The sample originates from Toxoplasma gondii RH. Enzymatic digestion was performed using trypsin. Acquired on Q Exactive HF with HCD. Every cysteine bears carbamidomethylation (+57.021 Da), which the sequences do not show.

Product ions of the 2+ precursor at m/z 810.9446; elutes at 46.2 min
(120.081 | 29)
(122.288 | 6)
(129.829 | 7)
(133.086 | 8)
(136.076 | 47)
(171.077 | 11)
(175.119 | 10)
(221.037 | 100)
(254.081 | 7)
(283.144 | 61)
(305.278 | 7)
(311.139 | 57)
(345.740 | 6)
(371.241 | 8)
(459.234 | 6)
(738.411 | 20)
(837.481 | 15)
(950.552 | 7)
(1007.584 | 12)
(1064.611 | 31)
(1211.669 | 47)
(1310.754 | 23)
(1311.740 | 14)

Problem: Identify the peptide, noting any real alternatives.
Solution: YFVFGGLVFTTLTR, probability 99%

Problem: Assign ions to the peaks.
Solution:
120.081  immonium F
136.076  immonium Y
175.119  y1
283.144  a2
311.139  b2
371.241  y3-H2O
738.411  y6
837.481  y7
950.552  y8
1007.584  y9
1064.611  y10
1211.669  y11
1310.754  y12

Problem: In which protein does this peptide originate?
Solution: Trypsin domain-containing protein (TGVEG_262920, V4YUS0), residues 837 to 850; it is shared, with other genes numbering 1.

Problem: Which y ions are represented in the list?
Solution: y1, y6, y7, y8, y9, y10, y11 and y12.